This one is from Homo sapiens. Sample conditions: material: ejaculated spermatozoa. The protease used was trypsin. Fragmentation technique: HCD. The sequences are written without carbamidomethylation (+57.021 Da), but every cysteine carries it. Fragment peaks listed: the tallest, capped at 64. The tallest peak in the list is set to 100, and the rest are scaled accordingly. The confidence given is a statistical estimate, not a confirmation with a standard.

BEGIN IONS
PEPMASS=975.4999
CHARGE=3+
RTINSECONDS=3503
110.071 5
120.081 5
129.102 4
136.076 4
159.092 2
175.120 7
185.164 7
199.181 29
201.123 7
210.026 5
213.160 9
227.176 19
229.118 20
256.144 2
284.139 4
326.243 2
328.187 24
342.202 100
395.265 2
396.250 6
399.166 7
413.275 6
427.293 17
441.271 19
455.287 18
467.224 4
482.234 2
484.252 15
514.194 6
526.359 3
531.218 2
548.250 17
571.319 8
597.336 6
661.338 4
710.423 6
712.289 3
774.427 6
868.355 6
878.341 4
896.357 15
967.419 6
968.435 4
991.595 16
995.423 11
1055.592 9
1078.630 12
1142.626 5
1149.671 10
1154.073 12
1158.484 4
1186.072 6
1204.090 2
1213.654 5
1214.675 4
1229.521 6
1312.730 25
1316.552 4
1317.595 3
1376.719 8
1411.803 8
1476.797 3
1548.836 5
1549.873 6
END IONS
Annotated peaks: 175.120 [y1+ +R], 548.250 [y4+ +PM[+15.9949]E], 661.338 [y5+ +L], 774.427 [y6+ +L], 1055.592 [y9+ +PAI], 1142.626 [y10+ +S], 1213.654 [y11+ +A], 1376.719 [y12+ +Y], 1186.072 [y21++], 227.176 [b2+ +II], 342.202 [b3+ +D], 455.287 [b4+ +L], 484.252 [y4-CH4SO+], 531.218 [y4-NH3+], 597.336 [y5-CH4SO+], 710.423 [y6-CH4SO+], 991.595 [y9-CH4SO+], 1078.630 [y10-CH4SO+], 1149.671 [y11-CH4SO+], 1312.730 [y12-CH4SO+], 1411.803 [y13-CH4SO+], 1154.073 [y21-CH4SO++], 199.181 [a2+], 427.293 [a4+], 185.164 [int(LV-CO)], 201.123 [int(ID-CO)], 213.160 [int(LV)], 229.118 [int(ID)], 256.144 [int(PW-CO)], 284.139 [int(PW)], 328.187 [int(DLV)], 395.265 [int(PAIL)], 399.166 [int(PWD)], 441.271 [int(IDLV)], 514.194 [int(PWDD)], 110.071 [imm H], 136.076 [imm Y], 159.092 [imm W]
Likeliest peptide: IIDLVPWDDGSTHVYASPAILLPM[+15.9949]ER - 90%
Mods: oxidation on M24
Calculated mass: 2923.4790 Da
Intensity explained: 79%
Protein match: Sperm microtubule inner protein 8 (SPMIP8, Q6URK8)
Position in protein: 4-29
Species: Homo sapiens
Measured neutral mass: 2923.478 Da